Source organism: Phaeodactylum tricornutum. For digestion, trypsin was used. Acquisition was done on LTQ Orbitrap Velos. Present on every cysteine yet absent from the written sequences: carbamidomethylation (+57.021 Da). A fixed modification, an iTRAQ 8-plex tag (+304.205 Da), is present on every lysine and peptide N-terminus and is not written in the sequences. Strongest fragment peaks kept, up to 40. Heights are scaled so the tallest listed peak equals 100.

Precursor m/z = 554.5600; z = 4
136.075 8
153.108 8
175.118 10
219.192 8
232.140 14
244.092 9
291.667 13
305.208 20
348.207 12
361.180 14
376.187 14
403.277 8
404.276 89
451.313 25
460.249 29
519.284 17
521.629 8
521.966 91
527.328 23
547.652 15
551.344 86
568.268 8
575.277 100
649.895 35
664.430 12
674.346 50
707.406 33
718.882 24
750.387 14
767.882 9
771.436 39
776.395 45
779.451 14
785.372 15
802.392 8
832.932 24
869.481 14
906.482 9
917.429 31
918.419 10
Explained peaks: 175.118: y1, 232.140: y2, 361.180: y3, 460.249: y4, 575.277: y5, 674.346: y6, 802.392: y7, 917.429: y8, 718.882: y10^2, 776.395: y11^2, 832.932: y12^2, 906.482: y13^2, 404.276: b1, 551.344: b2, 664.430: b3, 779.451: b4, 649.895: b6^2, 707.406: b7^2, 771.436: b8^2, 785.372: y7-NH3, 767.882: y11-NH3^2, 869.481: b10-H2O^2, 244.092: int(DQ), 376.187: int(FLD), 750.387: int(DSKD)
Best hit: VFLDSKDQVDVEGR, 0.99
Mods: only the fixed ones
Molecular formula: C83[13C]14H159N25[15N]2O31
Calculated mass: 2214.2106 Da
Cleavages seen: 12 of 13
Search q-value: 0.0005
Measured neutral mass: 2214.211 Da
Order not fixed by the main ion series: S5-K6